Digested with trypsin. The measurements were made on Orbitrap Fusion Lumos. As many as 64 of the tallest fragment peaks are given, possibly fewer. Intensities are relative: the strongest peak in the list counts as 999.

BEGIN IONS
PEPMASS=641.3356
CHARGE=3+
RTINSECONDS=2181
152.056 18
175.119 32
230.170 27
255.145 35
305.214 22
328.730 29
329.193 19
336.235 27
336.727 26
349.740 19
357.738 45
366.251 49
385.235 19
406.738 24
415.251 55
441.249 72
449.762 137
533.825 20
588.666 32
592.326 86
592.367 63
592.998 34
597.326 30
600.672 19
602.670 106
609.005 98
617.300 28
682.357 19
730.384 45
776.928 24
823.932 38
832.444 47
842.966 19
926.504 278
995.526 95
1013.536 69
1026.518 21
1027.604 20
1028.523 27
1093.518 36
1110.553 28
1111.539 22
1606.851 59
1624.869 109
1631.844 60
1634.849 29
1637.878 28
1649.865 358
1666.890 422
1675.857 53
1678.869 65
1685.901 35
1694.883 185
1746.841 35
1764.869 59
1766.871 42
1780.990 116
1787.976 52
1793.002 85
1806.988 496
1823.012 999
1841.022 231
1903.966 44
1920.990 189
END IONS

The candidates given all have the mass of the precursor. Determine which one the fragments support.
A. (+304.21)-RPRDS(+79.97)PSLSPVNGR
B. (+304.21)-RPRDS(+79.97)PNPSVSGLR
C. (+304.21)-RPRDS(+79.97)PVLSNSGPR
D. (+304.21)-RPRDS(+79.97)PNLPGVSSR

Answer: C
Compare the matched b and y ions: 5 for A, 5 for B, 7 for C and 5 for D.

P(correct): 99%
Interpreted peaks: y1+ 175.119, y3+ 329.193, y6+ 617.300, y7+ 730.384, y9+ 926.504, b3++ 357.738, b4++ 415.251, y2-NH3+ 255.145, y10-H3PO4+ 995.526, y11-H3PO4+ 1110.553, y13-H3PO4++ 682.357, b4-NH3++ 406.738, b5-H3PO4++ 449.762, b12-H3PO4++ 776.928, intact tag 305.214